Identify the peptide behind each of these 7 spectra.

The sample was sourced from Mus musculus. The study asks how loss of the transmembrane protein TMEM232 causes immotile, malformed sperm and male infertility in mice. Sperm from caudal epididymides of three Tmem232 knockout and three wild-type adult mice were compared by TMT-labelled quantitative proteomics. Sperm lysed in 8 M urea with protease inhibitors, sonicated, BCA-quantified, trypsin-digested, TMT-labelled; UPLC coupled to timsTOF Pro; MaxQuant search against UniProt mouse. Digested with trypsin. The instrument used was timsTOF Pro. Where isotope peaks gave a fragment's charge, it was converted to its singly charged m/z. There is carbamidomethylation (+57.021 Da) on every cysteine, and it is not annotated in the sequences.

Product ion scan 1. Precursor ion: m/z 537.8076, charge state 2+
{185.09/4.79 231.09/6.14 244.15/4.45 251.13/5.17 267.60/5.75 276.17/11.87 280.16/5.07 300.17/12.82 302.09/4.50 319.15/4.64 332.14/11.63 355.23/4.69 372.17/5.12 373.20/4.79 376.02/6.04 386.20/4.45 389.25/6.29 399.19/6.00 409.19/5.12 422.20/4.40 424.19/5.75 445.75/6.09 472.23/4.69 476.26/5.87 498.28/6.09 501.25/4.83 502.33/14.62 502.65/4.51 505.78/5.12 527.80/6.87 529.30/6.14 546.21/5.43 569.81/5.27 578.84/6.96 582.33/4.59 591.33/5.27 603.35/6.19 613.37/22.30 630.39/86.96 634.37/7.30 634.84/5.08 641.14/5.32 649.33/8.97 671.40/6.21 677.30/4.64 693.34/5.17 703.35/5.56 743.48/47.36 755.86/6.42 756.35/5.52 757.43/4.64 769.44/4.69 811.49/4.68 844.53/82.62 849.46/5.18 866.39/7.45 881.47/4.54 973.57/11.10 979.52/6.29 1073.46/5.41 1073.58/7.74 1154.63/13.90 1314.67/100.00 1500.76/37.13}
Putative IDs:
1) TETIQLITR (confidence 99%)
Peak annotations:
{185.09/4.79 [?] 231.09/6.14 [b2] 244.15/4.45 [?] 251.13/5.17 [?] 267.60/5.75 [?] 276.17/11.87 [y2] 280.16/5.07 [?] 300.17/12.82 [?] 302.09/4.50 [?] 319.15/4.64 [?] 332.14/11.63 [b3] 355.23/4.69 [internal IQL] 372.17/5.12 [?] 373.20/4.79 [?] 376.02/6.04 [?] 386.20/4.45 [?] 389.25/6.29 [y3] 399.19/6.00 [?] 409.19/5.12 [?] 422.20/4.40 [?] 424.19/5.75 [?] 445.75/6.09 [?] 472.23/4.69 [?] 476.26/5.87 [?] 498.28/6.09 [?] 501.25/4.83 [?] 502.33/14.62 [y4] 502.65/4.51 [?] 505.78/5.12 [?] 527.80/6.87 [?] 529.30/6.14 [parent-NH3++] 546.21/5.43 [?] 569.81/5.27 [?] 578.84/6.96 [?] 582.33/4.59 [?] 591.33/5.27 [?] 603.35/6.19 [?] 613.37/22.30 [y5-NH3] 630.39/86.96 [y5] 634.37/7.30 [?] 634.84/5.08 [?] 641.14/5.32 [?] 649.33/8.97 [?] 671.40/6.21 [?] 677.30/4.64 [?] 693.34/5.17 [?] 703.35/5.56 [?] 743.48/47.36 [y6] 755.86/6.42 [?] 756.35/5.52 [?] 757.43/4.64 [?] 769.44/4.69 [?] 811.49/4.68 [?] 844.53/82.62 [y7] 849.46/5.18 [?] 866.39/7.45 [?] 881.47/4.54 [?] 973.57/11.10 [y8] 979.52/6.29 [?] 1073.46/5.41 [?] 1073.58/7.74 [?] 1154.63/13.90 [?] 1314.67/100.00 [?] 1500.76/37.13 [?]}

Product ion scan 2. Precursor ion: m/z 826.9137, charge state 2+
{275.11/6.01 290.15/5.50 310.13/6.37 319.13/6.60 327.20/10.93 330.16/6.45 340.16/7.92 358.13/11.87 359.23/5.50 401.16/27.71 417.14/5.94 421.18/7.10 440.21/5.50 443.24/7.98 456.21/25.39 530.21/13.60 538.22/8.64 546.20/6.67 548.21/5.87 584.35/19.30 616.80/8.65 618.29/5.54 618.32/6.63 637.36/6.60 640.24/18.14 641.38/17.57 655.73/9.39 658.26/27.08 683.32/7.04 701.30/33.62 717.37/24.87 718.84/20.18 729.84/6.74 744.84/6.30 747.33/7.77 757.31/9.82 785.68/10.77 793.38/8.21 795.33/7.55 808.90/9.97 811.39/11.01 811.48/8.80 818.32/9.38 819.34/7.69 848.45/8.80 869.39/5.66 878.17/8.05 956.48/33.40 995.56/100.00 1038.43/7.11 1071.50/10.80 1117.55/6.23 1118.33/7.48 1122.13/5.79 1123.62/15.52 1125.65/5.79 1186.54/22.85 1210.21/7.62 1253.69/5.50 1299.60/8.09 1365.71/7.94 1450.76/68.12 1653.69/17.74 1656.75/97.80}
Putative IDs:
1) SDPTEQPSGLGPQLAR (confidence 90%)
Peak annotations:
{275.11/6.01 [?] 290.15/5.50 [?] 310.13/6.37 [?] 319.13/6.60 [?] 327.20/10.93 [?] 330.16/6.45 [?] 340.16/7.92 [?] 358.13/11.87 [?] 359.23/5.50 [?] 401.16/27.71 [b4] 417.14/5.94 [?] 421.18/7.10 [?] 440.21/5.50 [?] 443.24/7.98 [?] 456.21/25.39 [internal PTEQ] 530.21/13.60 [b5] 538.22/8.64 [?] 546.20/6.67 [?] 548.21/5.87 [?] 584.35/19.30 [y5] 616.80/8.65 [?] 618.29/5.54 [?] 618.32/6.63 [y12-NH3++] 637.36/6.60 [?] 640.24/18.14 [b6-H2O] 641.38/17.57 [y6] 655.73/9.39 [?] 658.26/27.08 [b6] 683.32/7.04 [?] 701.30/33.62 [?] 717.37/24.87 [y14-NH3++] 718.84/20.18 [?] 729.84/6.74 [?] 744.84/6.30 [?] 747.33/7.77 [?] 757.31/9.82 [?] 785.68/10.77 [?] 793.38/8.21 [?] 795.33/7.55 [?] 808.90/9.97 [?] 811.39/11.01 [?] 811.48/8.80 [y8] 818.32/9.38 [?] 819.34/7.69 [?] 848.45/8.80 [?] 869.39/5.66 [?] 878.17/8.05 [?] 956.48/33.40 [?] 995.56/100.00 [y10] 1038.43/7.11 [?] 1071.50/10.80 [?] 1117.55/6.23 [?] 1118.33/7.48 [?] 1122.13/5.79 [?] 1123.62/15.52 [y11] 1125.65/5.79 [?] 1186.54/22.85 [?] 1210.21/7.62 [?] 1253.69/5.50 [?] 1299.60/8.09 [?] 1365.71/7.94 [?] 1450.76/68.12 [y14] 1653.69/17.74 [?] 1656.75/97.80 [?]}

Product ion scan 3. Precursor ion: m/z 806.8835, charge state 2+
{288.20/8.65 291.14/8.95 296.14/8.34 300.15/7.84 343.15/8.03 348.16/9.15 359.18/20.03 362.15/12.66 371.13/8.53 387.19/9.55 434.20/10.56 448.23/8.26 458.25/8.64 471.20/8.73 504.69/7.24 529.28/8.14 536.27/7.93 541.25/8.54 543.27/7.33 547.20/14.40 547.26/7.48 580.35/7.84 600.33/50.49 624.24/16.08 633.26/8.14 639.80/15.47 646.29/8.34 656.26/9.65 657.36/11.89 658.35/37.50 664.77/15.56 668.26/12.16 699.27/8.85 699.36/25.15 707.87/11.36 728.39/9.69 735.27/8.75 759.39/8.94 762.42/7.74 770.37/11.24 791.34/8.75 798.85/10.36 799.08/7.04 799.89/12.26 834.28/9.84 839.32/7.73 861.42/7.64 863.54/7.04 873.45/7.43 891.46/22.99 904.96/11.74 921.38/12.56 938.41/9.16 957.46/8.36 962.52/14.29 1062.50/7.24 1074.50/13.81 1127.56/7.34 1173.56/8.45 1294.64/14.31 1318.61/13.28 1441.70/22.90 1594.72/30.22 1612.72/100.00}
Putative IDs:
1) GNFSGTSAYAGPAPTSK (confidence 90%)
Peak annotations:
{288.20/8.65 [?] 291.14/8.95 [?] 296.14/8.34 [?] 300.15/7.84 [?] 343.15/8.03 [?] 348.16/9.15 [?] 359.18/20.03 [?] 362.15/12.66 [?] 371.13/8.53 [?] 387.19/9.55 [?] 434.20/10.56 [?] 448.23/8.26 [?] 458.25/8.64 [?] 471.20/8.73 [?] 504.69/7.24 [?] 529.28/8.14 [?] 536.27/7.93 [?] 541.25/8.54 [?] 543.27/7.33 [?] 547.20/14.40 [?] 547.26/7.48 [?] 580.35/7.84 [?] 600.33/50.49 [y6] 624.24/16.08 [?] 633.26/8.14 [b7-H2O] 639.80/15.47 [?] 646.29/8.34 [?] 656.26/9.65 [?] 657.36/11.89 [y7] 658.35/37.50 [?] 664.77/15.56 [?] 668.26/12.16 [?] 699.27/8.85 [?] 699.36/25.15 [?] 707.87/11.36 [?] 728.39/9.69 [y8] 735.27/8.75 [?] 759.39/8.94 [?] 762.42/7.74 [?] 770.37/11.24 [?] 791.34/8.75 [?] 798.85/10.36 [?] 799.08/7.04 [?] 799.89/12.26 [?] 834.28/9.84 [?] 839.32/7.73 [?] 861.42/7.64 [?] 863.54/7.04 [?] 873.45/7.43 [y9-H2O] 891.46/22.99 [y9] 904.96/11.74 [?] 921.38/12.56 [?] 938.41/9.16 [b10-H2O] 957.46/8.36 [?] 962.52/14.29 [?] 1062.50/7.24 [?] 1074.50/13.81 [?] 1127.56/7.34 [?] 1173.56/8.45 [?] 1294.64/14.31 [y14] 1318.61/13.28 [?] 1441.70/22.90 [y15] 1594.72/30.22 [?] 1612.72/100.00 [?]}

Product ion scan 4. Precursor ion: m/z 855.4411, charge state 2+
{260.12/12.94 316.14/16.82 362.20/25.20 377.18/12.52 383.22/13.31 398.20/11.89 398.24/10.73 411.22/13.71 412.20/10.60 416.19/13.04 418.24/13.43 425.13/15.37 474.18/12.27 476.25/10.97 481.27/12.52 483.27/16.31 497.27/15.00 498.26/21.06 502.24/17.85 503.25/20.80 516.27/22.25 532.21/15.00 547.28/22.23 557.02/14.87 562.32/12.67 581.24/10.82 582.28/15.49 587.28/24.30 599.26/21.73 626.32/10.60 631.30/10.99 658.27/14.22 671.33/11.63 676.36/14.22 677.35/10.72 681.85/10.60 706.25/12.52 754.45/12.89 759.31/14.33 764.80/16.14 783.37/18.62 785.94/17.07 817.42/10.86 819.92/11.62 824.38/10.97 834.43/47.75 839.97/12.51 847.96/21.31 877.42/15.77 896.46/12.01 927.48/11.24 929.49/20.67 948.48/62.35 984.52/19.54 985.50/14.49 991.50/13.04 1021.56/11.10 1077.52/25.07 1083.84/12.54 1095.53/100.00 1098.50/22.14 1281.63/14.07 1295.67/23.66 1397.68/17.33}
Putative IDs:
1) LSLDSVFNSANSLNTK (confidence 99%)
Peak annotations:
{260.12/12.94 [?] 316.14/16.82 [?] 362.20/25.20 [y3] 377.18/12.52 [?] 383.22/13.31 [?] 398.20/11.89 [?] 398.24/10.73 [?] 411.22/13.71 [b4-H2O] 412.20/10.60 [?] 416.19/13.04 [?] 418.24/13.43 [?] 425.13/15.37 [?] 474.18/12.27 [?] 476.25/10.97 [?] 481.27/12.52 [?] 483.27/16.31 [?] 497.27/15.00 [?] 498.26/21.06 [b5-H2O] 502.24/17.85 [?] 503.25/20.80 [?] 516.27/22.25 [b5] 532.21/15.00 [?] 547.28/22.23 [?] 557.02/14.87 [?] 562.32/12.67 [y5] 581.24/10.82 [?] 582.28/15.49 [?] 587.28/24.30 [?] 599.26/21.73 [?] 626.32/10.60 [?] 631.30/10.99 [?] 658.27/14.22 [?] 671.33/11.63 [?] 676.36/14.22 [y6] 677.35/10.72 [?] 681.85/10.60 [?] 706.25/12.52 [?] 754.45/12.89 [?] 759.31/14.33 [?] 764.80/16.14 [?] 783.37/18.62 [?] 785.94/17.07 [?] 817.42/10.86 [?] 819.92/11.62 [?] 824.38/10.97 [?] 834.43/47.75 [y8] 839.97/12.51 [?] 847.96/21.31 [?] 877.42/15.77 [?] 896.46/12.01 [?] 927.48/11.24 [?] 929.49/20.67 [?] 948.48/62.35 [y9] 984.52/19.54 [?] 985.50/14.49 [?] 991.50/13.04 [?] 1021.56/11.10 [?] 1077.52/25.07 [y10-H2O] 1083.84/12.54 [?] 1095.53/100.00 [y10] 1098.50/22.14 [?] 1281.63/14.07 [y12] 1295.67/23.66 [?] 1397.68/17.33 [?]}

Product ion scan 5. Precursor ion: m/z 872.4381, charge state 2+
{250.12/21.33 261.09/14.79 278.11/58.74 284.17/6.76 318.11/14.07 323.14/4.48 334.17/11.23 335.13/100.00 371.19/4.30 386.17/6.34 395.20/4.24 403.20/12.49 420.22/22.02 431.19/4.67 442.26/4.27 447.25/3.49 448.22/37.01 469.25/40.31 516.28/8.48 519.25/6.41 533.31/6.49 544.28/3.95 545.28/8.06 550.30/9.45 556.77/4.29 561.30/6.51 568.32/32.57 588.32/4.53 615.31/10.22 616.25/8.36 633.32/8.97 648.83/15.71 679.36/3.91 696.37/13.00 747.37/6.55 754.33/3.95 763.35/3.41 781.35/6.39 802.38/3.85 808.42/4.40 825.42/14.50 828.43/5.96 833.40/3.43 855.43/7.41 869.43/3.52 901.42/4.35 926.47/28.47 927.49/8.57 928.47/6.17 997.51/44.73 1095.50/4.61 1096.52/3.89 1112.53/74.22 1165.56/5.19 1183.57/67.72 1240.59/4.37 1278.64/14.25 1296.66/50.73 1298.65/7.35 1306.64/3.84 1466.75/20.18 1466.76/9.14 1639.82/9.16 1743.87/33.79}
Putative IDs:
1) NYGILADATEQVGQHK (confidence 99%)
Peak annotations:
{250.12/21.33 [a2] 261.09/14.79 [b2-NH3] 278.11/58.74 [b2] 284.17/6.76 [y2] 318.11/14.07 [b3-NH3] 323.14/4.48 [?] 334.17/11.23 [?] 335.13/100.00 [b3] 371.19/4.30 [internal LADA] 386.17/6.34 [?] 395.20/4.24 [y3-NH3] 403.20/12.49 [?] 420.22/22.02 [?] 431.19/4.67 [b4-NH3] 442.26/4.27 [?] 447.25/3.49 [?] 448.22/37.01 [b4] 469.25/40.31 [y4] 516.28/8.48 [?] 519.25/6.41 [?] 533.31/6.49 [a5] 544.28/3.95 [b5-NH3] 545.28/8.06 [?] 550.30/9.45 [?] 556.77/4.29 [y10++] 561.30/6.51 [b5] 568.32/32.57 [y5] 588.32/4.53 [?] 615.31/10.22 [b6-NH3] 616.25/8.36 [?] 633.32/8.97 [?] 648.83/15.71 [y12++] 679.36/3.91 [y6-NH3] 696.37/13.00 [y6] 747.37/6.55 [b7] 754.33/3.95 [?] 763.35/3.41 [?] 781.35/6.39 [?] 802.38/3.85 [?] 808.42/4.40 [?] 825.42/14.50 [y7] 828.43/5.96 [?] 833.40/3.43 [?] 855.43/7.41 [?] 869.43/3.52 [?] 901.42/4.35 [?] 926.47/28.47 [y8] 927.49/8.57 [?] 928.47/6.17 [?] 997.51/44.73 [y9] 1095.50/4.61 [y10-NH3] 1096.52/3.89 [?] 1112.53/74.22 [y10] 1165.56/5.19 [y11-H2O] 1183.57/67.72 [y11] 1240.59/4.37 [?] 1278.64/14.25 [y12-H2O] 1296.66/50.73 [y12] 1298.65/7.35 [?] 1306.64/3.84 [?] 1466.75/20.18 [?] 1466.76/9.14 [y14] 1639.82/9.16 [?] 1743.87/33.79 [parent]}

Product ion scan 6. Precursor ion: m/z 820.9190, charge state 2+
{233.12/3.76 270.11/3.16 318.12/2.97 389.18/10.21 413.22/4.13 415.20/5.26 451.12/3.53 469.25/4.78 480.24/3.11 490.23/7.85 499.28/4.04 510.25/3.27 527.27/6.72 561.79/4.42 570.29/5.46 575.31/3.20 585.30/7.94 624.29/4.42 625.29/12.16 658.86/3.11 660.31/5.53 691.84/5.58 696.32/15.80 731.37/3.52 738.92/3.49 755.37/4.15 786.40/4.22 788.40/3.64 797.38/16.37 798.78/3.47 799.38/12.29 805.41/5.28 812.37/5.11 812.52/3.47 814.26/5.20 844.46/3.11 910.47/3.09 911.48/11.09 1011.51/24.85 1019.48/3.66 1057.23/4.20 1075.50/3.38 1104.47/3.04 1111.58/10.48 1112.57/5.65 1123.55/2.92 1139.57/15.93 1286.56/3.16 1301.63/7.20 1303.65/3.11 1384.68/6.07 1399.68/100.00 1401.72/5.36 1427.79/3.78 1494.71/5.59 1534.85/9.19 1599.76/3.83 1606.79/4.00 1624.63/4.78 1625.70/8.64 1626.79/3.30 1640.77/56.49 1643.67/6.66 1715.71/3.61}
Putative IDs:
1) LQPYQTITASDFTR (confidence 99%)
Peak annotations:
{233.12/3.76 [?] 270.11/3.16 [?] 318.12/2.97 [?] 389.18/10.21 [internal QPY] 413.22/4.13 [?] 415.20/5.26 [?] 451.12/3.53 [?] 469.25/4.78 [?] 480.24/3.11 [?] 490.23/7.85 [internal PYQT] 499.28/4.04 [?] 510.25/3.27 [?] 527.27/6.72 [?] 561.79/4.42 [?] 570.29/5.46 [y10++] 575.31/3.20 [?] 585.30/7.94 [?] 624.29/4.42 [?] 625.29/12.16 [y5] 658.86/3.11 [?] 660.31/5.53 [?] 691.84/5.58 [y12-NH3++] 696.32/15.80 [y6] 731.37/3.52 [b6] 738.92/3.49 [?] 755.37/4.15 [y13-H2O++] 786.40/4.22 [?] 788.40/3.64 [?] 797.38/16.37 [y7] 798.78/3.47 [?] 799.38/12.29 [?] 805.41/5.28 [?] 812.37/5.11 [?] 812.52/3.47 [?] 814.26/5.20 [?] 844.46/3.11 [b7] 910.47/3.09 [y8] 911.48/11.09 [?] 1011.51/24.85 [y9] 1019.48/3.66 [?] 1057.23/4.20 [?] 1075.50/3.38 [?] 1104.47/3.04 [?] 1111.58/10.48 [?] 1112.57/5.65 [?] 1123.55/2.92 [?] 1139.57/15.93 [y10] 1286.56/3.16 [?] 1301.63/7.20 [?] 1303.65/3.11 [?] 1384.68/6.07 [?] 1399.68/100.00 [y12] 1401.72/5.36 [?] 1427.79/3.78 [?] 1494.71/5.59 [?] 1534.85/9.19 [?] 1599.76/3.83 [?] 1606.79/4.00 [?] 1624.63/4.78 [?] 1625.70/8.64 [?] 1626.79/3.30 [?] 1640.77/56.49 [?] 1643.67/6.66 [?] 1715.71/3.61 [?]}

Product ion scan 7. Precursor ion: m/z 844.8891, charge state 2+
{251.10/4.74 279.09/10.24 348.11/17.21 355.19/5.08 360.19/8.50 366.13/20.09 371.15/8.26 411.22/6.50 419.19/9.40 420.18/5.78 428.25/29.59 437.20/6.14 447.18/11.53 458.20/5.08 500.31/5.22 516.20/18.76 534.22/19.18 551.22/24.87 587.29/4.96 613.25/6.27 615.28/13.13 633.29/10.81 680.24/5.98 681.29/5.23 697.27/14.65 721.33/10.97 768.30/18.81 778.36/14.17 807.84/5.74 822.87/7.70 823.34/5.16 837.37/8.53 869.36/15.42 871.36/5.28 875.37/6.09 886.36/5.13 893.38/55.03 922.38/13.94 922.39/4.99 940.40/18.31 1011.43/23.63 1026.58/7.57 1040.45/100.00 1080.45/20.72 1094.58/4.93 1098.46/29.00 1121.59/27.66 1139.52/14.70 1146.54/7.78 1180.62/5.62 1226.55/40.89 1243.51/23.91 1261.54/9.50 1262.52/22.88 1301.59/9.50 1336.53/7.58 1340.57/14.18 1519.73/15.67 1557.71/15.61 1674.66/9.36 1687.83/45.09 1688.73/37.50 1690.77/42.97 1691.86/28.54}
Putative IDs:
1) DNHCGLATAASYPVVN (confidence 90%)
Peak annotations:
{251.10/4.74 [?] 279.09/10.24 [?] 348.11/17.21 [?] 355.19/5.08 [?] 360.19/8.50 [internal YPV] 366.13/20.09 [?] 371.15/8.26 [?] 411.22/6.50 [y4-NH3] 419.19/9.40 [internal ASYP] 420.18/5.78 [?] 428.25/29.59 [y4] 437.20/6.14 [?] 447.18/11.53 [?] 458.20/5.08 [?] 500.31/5.22 [?] 516.20/18.76 [?] 534.22/19.18 [?] 551.22/24.87 [?] 587.29/4.96 [?] 613.25/6.27 [?] 615.28/13.13 [?] 633.29/10.81 [?] 680.24/5.98 [b6-NH3] 681.29/5.23 [?] 697.27/14.65 [b6] 721.33/10.97 [?] 768.30/18.81 [b7] 778.36/14.17 [y15-H2O++] 807.84/5.74 [?] 822.87/7.70 [?] 823.34/5.16 [?] 837.37/8.53 [?] 869.36/15.42 [b8] 871.36/5.28 [?] 875.37/6.09 [?] 886.36/5.13 [?] 893.38/55.03 [?] 922.38/13.94 [b9-H2O] 922.39/4.99 [?] 940.40/18.31 [b9] 1011.43/23.63 [b10] 1026.58/7.57 [?] 1040.45/100.00 [?] 1080.45/20.72 [b11-H2O] 1094.58/4.93 [?] 1098.46/29.00 [b11] 1121.59/27.66 [?] 1139.52/14.70 [?] 1146.54/7.78 [?] 1180.62/5.62 [?] 1226.55/40.89 [?] 1243.51/23.91 [b12-H2O] 1261.54/9.50 [b12] 1262.52/22.88 [?] 1301.59/9.50 [?] 1336.53/7.58 [?] 1340.57/14.18 [b13-H2O] 1519.73/15.67 [?] 1557.71/15.61 [?] 1674.66/9.36 [?] 1687.83/45.09 [?] 1688.73/37.50 [?] 1690.77/42.97 [?] 1691.86/28.54 [?]}